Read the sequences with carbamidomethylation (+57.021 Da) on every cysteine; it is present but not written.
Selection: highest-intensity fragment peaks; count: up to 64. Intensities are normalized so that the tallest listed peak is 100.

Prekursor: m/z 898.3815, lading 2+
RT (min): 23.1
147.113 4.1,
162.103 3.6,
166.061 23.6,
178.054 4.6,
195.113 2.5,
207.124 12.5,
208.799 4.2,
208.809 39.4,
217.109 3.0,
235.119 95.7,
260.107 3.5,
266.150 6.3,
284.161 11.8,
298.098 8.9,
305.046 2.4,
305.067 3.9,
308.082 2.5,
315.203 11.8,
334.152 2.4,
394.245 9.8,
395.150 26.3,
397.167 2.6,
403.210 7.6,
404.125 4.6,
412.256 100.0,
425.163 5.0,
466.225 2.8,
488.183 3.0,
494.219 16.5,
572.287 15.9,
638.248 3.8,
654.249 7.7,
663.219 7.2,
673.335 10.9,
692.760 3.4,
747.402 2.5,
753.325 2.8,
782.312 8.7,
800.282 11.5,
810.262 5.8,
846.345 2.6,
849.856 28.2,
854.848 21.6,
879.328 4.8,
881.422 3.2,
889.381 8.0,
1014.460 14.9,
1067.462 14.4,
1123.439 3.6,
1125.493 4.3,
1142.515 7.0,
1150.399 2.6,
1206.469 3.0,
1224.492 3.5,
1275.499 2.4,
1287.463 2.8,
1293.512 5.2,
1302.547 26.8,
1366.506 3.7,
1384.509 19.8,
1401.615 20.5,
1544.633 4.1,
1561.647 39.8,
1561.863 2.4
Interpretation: PHCVCQDPETCPPAK [high, 99%]
Theoretical neutral mass: 1794.7488 Da | Share of listed intensity explained: 73% | Bond coverage: 11 of 14 | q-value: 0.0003 | Species: Mus musculus | Observed mass: 1794.748 Da | Stretches of unproven order: D7-E9, P13-A14
Matched peaks: 147.113: y1+, 315.203: y3+, 412.256: y4+, 572.287: y5+, 673.335: y6+, 1014.460: y9+, 1142.515: y10+, 1302.547: y11+, 1401.615: y12+, 1561.647: y13+, 849.856: y14++, 235.119: b2+, 395.150: b3+, 494.219: b4+, 654.249: b5+, 782.312: b6+, 1123.439: b9+, 1384.509: b11+, 692.760: b11++, 394.245: y4-H2O+, 881.422: y8-H2O+, 1125.493: y10-NH3+, 1544.633: y13-NH3+, 217.109: b2-H2O+, 879.328: b7-H2O+, 1206.469: b10-H2O+, 1366.506: b11-H2O+, 207.124: a2+, 466.225: a4+, 889.381: prec-H2O++, 195.113: internal PP, 260.107: internal CV, 266.150: internal PPA, 298.098: internal HC, 397.167: internal HCV, 404.125: internal CQD, 488.183: internal PETC

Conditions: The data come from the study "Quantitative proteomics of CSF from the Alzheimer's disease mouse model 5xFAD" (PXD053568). The sample originates from Mus musculus. The study tests how amyloid pathology in the 5xFAD Alzheimer's disease mouse model changes the cerebrospinal fluid proteome, using an improved CSF collection method. CSF from 7-month-old 5xFAD mice and wild-type littermates (n = 5 each) was analysed by label-free LC-MS/MS with both data-dependent and data-independent acquisition. Sample details: material: cerebrospinal fluid. Protease for the digest: trypsin. Acquisition details: instrument Q Exactive HF, fragmentation HCD.